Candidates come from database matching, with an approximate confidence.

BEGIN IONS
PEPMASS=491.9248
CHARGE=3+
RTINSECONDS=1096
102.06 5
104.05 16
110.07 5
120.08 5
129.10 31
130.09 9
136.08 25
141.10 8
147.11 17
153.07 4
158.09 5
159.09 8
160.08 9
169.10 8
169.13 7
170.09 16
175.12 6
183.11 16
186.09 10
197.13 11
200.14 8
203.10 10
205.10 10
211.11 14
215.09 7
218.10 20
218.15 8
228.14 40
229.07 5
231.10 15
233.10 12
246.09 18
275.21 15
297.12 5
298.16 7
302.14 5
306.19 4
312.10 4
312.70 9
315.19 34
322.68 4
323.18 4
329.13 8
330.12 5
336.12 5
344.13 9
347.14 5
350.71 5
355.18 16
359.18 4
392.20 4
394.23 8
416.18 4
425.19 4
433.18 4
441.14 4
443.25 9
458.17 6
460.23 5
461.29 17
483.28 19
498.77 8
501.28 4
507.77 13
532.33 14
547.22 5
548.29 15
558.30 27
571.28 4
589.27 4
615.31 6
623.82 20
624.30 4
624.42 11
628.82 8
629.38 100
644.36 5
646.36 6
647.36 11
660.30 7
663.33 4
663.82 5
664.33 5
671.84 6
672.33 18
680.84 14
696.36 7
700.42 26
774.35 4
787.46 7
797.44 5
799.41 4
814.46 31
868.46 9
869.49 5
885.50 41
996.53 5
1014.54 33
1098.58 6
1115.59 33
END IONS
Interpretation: INMTEANAPAWKK
Match probability: 99%
PTMs: none
Molecular formula: C65H104N18O19S
Precursor mass error: +5.4 ppm
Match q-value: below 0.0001
Protein: Tungsten containing formylmethanofuran dehydrogenase, subunit F (fwdF, Q6LXV1)
Residues: 333-345
Precursor neutral mass: 1472.753 Da
Residues whose order the peaks leave open: none
Fragment assignments: 147.11 y1; 275.21 y2; 461.29 y3; 532.33 y4; 629.38 y5; 315.19 y5^2+; 700.42 y6; 350.71 y6^2+; 814.46 y7; 885.50 y8; 443.25 y8^2+; 1014.54 y9; 507.77 y9^2+; 1115.59 y10; 558.30 y10^2+; 623.82 y11^2+; 680.84 y12^2+; 228.14 b2; 359.18 b3; 589.27 b5; 660.30 b6; 774.35 b7; 664.33 b12^2+; 129.10 y1-18; 130.09 y1-17; 797.44 y7-17; 868.46 y8-17; 996.53 y9-18; 498.77 y9-18^2+; 615.31 y11-17^2+; 671.84 y12-18^2+; 672.33 y12-17^2+; 211.11 b2-17; 200.14 a2; 141.10 internal AP-28; 158.09 internal AN-28; 169.10 internal AP; 186.09 internal AN; 203.10 internal TE-28; 205.10 internal MT-28; 215.09 internal MT-18; 218.10 internal NM-28; 231.10 internal TE; 233.10 internal MT; 246.09 internal NM; 302.14 internal TEA; 329.13 internal NMT-18; 347.14 internal NMT; 355.18 internal PAW; 416.18 internal TEAN; 433.18 internal MTEA; 483.28 internal PAWK; 102.06 Imm-E; 104.05 Imm-M; 159.09 Imm-W

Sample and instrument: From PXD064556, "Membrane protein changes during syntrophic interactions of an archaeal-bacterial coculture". The study's record names Nitratidesulfovibrio vulgaris str. Hildenborough and Methanococcus maripaludis S2. Recorded for this sample: material: whole cells; medium: CCMA medium, anaerobic, 37 °C; time: stationary phase. enzyme=trypsin. Spectra were recorded on Orbitrap Exploris 480 using HCD fragmentation.